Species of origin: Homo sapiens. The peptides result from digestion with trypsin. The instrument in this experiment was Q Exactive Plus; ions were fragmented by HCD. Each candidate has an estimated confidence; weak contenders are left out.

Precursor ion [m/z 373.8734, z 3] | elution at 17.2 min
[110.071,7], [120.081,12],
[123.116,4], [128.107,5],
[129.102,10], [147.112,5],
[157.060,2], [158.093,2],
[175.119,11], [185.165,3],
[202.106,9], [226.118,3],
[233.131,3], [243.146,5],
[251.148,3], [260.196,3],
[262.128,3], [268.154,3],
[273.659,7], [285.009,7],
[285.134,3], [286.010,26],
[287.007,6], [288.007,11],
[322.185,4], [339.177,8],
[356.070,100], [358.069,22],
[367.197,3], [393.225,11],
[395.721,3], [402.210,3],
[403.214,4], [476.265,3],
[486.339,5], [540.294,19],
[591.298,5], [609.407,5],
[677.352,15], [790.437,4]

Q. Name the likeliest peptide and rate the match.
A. SNKLHFAFR
Confidence: 0.99
Other candidates: -

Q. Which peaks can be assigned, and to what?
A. 110.071 immonium H, 120.081 immonium F, 158.093 y_1-NH3, 175.119 y_1, 322.185 y_2, 339.177 y_5^2, 393.225 y_3, 395.721 y_6^2, 540.294 y_4, 677.352 y_5, 790.437 y_6

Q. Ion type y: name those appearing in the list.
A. y1, y2, y3, y4, y5 and y6.

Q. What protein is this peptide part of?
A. Calcineurin B homologous protein 1 (CHP1, Q99653), residues 112 to 120.

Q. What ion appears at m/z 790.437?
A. The ion y_6 gives the peak at m/z 790.437; it corresponds to the last 6 residues (LHFAFR), charge 1+.